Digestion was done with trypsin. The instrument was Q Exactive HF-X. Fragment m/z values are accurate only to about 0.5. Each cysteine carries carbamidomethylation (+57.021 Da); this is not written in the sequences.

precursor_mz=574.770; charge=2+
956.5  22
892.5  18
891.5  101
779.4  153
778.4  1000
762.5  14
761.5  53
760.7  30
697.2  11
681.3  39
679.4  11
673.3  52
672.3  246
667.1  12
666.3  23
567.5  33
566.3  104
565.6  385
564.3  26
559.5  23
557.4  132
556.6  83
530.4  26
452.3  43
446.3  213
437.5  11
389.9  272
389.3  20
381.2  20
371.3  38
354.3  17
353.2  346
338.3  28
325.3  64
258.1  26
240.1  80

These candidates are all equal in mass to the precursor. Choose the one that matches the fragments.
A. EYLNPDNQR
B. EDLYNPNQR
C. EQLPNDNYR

Best fit: C
Matching b and y ions: 0 for A, 2 for B and 11 for C.

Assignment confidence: firm, 99%
Ion assignments:
  240.1 b2-H2O
  258.1 b2
  338.3 y2
  353.2 b3-H2O
  371.3 b3
  389.9 y6^2
  446.3 y7^2
  452.3 y3
  564.3 b5-H2O
  565.6 p-H2O^2
  681.3 y5
  761.5 y6-NH3
  762.5 y6-NH3+i
  778.4 y6
  779.4 y6+i
  891.5 y7
  892.5 y7+i
  956.5 b8-H2O